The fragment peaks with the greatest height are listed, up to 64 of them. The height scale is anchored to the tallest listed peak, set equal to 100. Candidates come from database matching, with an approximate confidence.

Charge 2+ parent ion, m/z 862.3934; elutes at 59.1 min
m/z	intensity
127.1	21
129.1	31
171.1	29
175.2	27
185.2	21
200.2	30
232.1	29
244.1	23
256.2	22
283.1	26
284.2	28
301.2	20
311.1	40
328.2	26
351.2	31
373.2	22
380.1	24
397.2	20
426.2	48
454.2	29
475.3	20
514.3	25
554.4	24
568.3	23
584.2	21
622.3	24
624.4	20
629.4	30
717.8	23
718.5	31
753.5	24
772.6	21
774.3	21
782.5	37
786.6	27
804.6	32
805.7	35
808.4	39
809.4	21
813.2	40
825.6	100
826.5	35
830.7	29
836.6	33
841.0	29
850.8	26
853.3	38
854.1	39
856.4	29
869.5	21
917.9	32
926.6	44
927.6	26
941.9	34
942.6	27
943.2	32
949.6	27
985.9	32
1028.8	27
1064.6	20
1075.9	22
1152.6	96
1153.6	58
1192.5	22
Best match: QAQDEPETPVDYFGK
Estimated confidence: secure
Molecular formula: C76H110N18O28; Precursor error: -0.8 ppm; Intensity explained: 35%; Backbone bonds with an ion: 8 of 14; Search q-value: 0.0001; Organism: Toxoplasma gondii; Stretches of unproven order: Q1-A2, D4-E5, P6-E7, P9-V10, F13-K15
Peak assignments:
351.2 → y3
514.3 → y4
629.4 → y5
825.6 → y7
926.6 → y8
1152.6 → y10
200.2 → b2
328.2 → b3
129.1 → y1-18
311.1 → b3-17
426.2 → b4-17
554.4 → b5-18
853.3 → precursor-18^2+
826.5 → y7 isotope
927.6 → y8 isotope
1153.6 → y10 isotope

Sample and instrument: Sample: Toxoplasma gondii. The digestion used trypsin. The peptides were measured on Orbitrap Eclipse. The fragment scans are low resolution (about ±0.5 m/z).